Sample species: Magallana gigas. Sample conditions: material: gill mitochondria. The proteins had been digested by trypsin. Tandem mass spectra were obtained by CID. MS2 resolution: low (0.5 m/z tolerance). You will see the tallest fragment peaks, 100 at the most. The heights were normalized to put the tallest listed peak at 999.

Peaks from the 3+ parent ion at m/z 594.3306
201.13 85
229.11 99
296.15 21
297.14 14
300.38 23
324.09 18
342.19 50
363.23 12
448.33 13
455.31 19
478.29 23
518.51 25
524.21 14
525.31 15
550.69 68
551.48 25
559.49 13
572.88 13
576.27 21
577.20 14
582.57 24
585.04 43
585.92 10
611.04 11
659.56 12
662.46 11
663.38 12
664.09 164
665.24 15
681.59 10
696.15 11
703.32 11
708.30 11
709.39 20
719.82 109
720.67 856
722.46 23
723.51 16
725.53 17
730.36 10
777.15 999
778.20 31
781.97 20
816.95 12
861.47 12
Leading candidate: DLILEEFVTFDALKK
Probability correct: 0.60
Neutral mass: 1779.970 Da
Ions assigned:
201.13 → a2
229.11 → b2
342.19 → b3
518.51 → y13+++
664.09 → y11++
720.67 → y12++
777.15 → y13++